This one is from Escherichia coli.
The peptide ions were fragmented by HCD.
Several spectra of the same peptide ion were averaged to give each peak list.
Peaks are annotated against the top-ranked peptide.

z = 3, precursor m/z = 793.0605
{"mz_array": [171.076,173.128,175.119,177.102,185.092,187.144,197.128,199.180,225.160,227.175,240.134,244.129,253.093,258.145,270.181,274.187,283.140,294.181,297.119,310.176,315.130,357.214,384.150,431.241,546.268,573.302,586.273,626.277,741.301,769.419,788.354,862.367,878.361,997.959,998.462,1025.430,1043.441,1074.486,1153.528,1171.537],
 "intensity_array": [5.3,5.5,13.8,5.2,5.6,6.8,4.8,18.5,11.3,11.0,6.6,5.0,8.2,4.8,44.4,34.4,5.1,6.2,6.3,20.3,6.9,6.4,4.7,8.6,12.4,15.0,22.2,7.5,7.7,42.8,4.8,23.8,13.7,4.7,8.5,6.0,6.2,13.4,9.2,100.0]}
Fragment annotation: 310.176 y2, 626.277 y5, 741.301 y6, 878.361 y7, 1074.486 y9, 1171.537 y10, 586.273 y10++, 997.959 y19++, 270.181 b3, 1153.528 y10-H2O, 197.128 int PV, 199.180 int IL-CO, 227.175 int IL, 240.134 int LSG-H2O, 253.093 int HD, 258.145 int LSG, 294.181 int PPV, 431.241 int PPVH, 546.268 int PPVHD, 998.462 y19++ isotope
ID: GVILSGFSGSTSIPPVHDNSDYK, probable, 90%
Modified residues: none
Formula: C105H161N27O36
Explained intensity: 60%
Backbone bonds with an ion: 8 of 22
Protein: Trimethylamine-N-oxide reductase 1 (torA, P33225)
Protein positions: 421-443